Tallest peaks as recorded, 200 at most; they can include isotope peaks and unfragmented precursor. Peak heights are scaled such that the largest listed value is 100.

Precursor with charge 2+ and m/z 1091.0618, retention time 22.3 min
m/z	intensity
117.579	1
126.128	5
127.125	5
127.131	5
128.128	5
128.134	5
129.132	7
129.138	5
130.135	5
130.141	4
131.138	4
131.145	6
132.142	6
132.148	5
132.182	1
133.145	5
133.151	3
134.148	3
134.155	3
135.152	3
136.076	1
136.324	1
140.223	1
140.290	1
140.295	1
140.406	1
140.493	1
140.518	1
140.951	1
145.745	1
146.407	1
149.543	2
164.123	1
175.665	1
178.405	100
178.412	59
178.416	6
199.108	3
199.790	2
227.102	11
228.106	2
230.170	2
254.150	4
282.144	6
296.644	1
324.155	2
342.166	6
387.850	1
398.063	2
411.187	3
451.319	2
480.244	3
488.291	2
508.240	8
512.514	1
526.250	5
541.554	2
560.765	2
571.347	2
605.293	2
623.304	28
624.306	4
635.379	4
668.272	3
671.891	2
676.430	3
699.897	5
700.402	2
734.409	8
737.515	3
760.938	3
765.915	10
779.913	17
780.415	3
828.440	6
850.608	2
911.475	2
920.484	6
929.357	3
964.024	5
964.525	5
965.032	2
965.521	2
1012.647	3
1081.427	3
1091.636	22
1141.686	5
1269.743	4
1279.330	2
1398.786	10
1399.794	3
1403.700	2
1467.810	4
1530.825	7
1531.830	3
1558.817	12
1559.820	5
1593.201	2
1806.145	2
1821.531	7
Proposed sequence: [TMTpro]-K[TMTpro]FQEQEC[Carbamidomethyl]PPSPEP
Confidence in the match: firm, 99%
Not ruled out: -
Molecular formula: C84[13C]14H151N19[15N]4O30S
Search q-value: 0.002
Source protein: Ras-related protein R-Ras2 (RRAS2, P62070)
Species: Homo sapiens
Neutral mass: 2180.109 Da
Specificity: one end was not made by the enzyme
Residues the ladder does not order: F2-Q3, P9-S10, P11-P13
Fragment ions:
| m/z | ion |
|---|---|
| 623.304 | y6 |
| 779.913 | b7++ |
| 1558.817 | b7 |
| 227.102 | y2-H2O |
| 1398.786 | b6 |
| 508.240 | y5-H2O |
| 1530.825 | a7 |
| 129.132 | reporter ion |
| 132.142 | reporter ion |
| 131.145 | reporter ion |
| 920.484 | b10++ |
| 828.440 | b8++ |
| 342.166 | y3 |
| 282.144 | internal-PPS |
| 128.128 | reporter ion |
| 128.134 | reporter ion |
| 130.135 | reporter ion |
| 1559.820 | b7 isotope |
| 127.131 | reporter ion |
| 132.148 | reporter ion |
| 127.125 | reporter ion |
| 526.250 | y5 |
| 699.897 | b6++ |
| 129.138 | reporter ion |
| 126.128 | reporter ion |
| 133.145 | reporter ion |
| 1141.686 | b4 |
| 1269.743 | b5 |
| 131.138 | reporter ion |
| 130.141 | reporter ion |
| 624.306 | y6 isotope |
| 780.415 | b7++ isotope |
| 737.515 | b1 |
| 134.148 | reporter ion |
| 134.155 | reporter ion |
| 1399.794 | b6 isotope |
| 1012.647 | b3 |
| 133.151 | reporter ion |
| 135.152 | reporter ion |
| 411.187 | y4-H2O |
| 1531.830 | a7 isotope |
| 605.293 | y6-H2O |
| 324.155 | y3-H2O |
| 700.402 | b6++ isotope |
| 911.475 | b10-H2O++ |
| 228.106 | y2-H2O isotope |

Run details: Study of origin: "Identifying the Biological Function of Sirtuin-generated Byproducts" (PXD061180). Source species: Homo sapiens. The sample: strain: HCT116; material: cell lysate; extract: soluble fraction after 48-58 °C heat gradient; multiplexed treatments: water control, O-acetyl-ADP-ribose, ADP-ribose, nicotinamide, NAD, AMP (1 mM each). Cleaved with trypsin. Setup: Orbitrap Fusion Lumos, HCD.